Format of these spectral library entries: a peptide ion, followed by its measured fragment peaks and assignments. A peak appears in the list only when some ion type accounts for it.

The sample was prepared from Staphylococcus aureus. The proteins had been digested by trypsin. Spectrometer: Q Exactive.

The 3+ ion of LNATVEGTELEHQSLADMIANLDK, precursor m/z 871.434
186.087	9	internal-NA
200.139	12	a2
211.107	26	b2-NH3
228.134	91	b2
262.139	18	y2
281.160	7	b3-H2O
299.171	38	b3
375.222	16	y3
382.208	24	b4-H2O
400.219	14	b4
472.239	6	y4-NH3
481.275	21	b5-H2O
489.264	21	y4
560.302	49	y5
673.384	10	y6
804.428	26	y7
904.935	7	b17^2+
919.454	23	y8
990.489	33	y9
1103.576	12	y10
1190.606	41	y11
1250.104	6	y23^2+
1301.637	9	y12-NH3
1318.661	24	y12
1455.720	40	y13
1584.766	13	y14
1697.850	21	y15
1826.885	11	y16
1927.932	15	y17
1966.951	11	y18-H2O
1984.959	75	y18
2095.989	39	y19-H2O
2114.002	100	y19
2196.059	14	y20-NH3
2213.070	61	y20
2296.115	11	y21-H2O
2314.116	60	y21
2367.146	8	y22-H2O
2385.154	69	y22
Probability: 99%

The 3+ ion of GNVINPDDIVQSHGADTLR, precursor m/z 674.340
155.045	8	b2-NH3
172.071	56	b2
175.118	6	y1
185.164	5	internal-VI-CO
213.159	3	internal-VI
228.134	5	internal-IN
243.145	16	a3
271.139	59	b3
288.202	3	y2
327.202	3	internal-NVI
328.113	23	internal-PDD
356.228	3	a4
384.223	6	b4
385.202	3	y7^2+
389.250	18	y3
428.717	3	y8^2+
441.197	14	internal-PDDI
442.156	10	internal-NPDD
481.238	3	b5-NH3
492.746	3	y9^2+
498.267	3	b5
504.277	3	y4
540.266	6	internal-PDDIV
575.313	5	y5
632.334	25	y6
769.394	25	y7
810.389	5	y15-H2O^2+
856.426	40	y8
966.475	6	y9-H2O
967.460	12	y9-NH3
984.484	40	y9
1083.552	44	y10
1196.636	15	y11
1311.665	8	y12
1426.690	16	y13
1505.730	5	y14-H2O
1523.742	100	y14
1620.766	12	y15-NH3
1637.784	46	y15
1750.869	14	y16
Probability: 99%

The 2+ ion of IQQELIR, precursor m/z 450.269
175.119	16	y1
225.123	8	b2-NH3
240.098	6	internal-QE-H2O
242.149	13	b2
258.108	2	internal-QE
271.176	3	y2-NH3
288.202	9	y2
371.191	3	internal-QEL
401.286	13	y3
482.223	3	b4-NH3
512.318	2	y4-H2O
530.328	20	y4
640.376	9	y5-H2O
658.387	100	y5
768.435	31	y6-H2O
769.418	28	y6-NH3
786.445	26	y6
Probability: 99%

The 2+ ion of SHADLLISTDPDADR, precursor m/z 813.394
175.119	8	y1
197.102	6	a2
225.098	47	b2
296.135	21	b3
361.182	26	y3
411.162	39	b4
496.251	13	a5
506.235	8	b5-H2O
524.244	31	b5
573.261	100	y5
609.334	15	a6
637.328	65	b6
750.413	24	b7
789.336	14	y7
876.367	76	y8
989.450	73	y9
1053.521	12	b10
1102.537	62	y10
1215.618	32	y11
1330.647	27	y12
1401.682	51	y13
Probability: 99%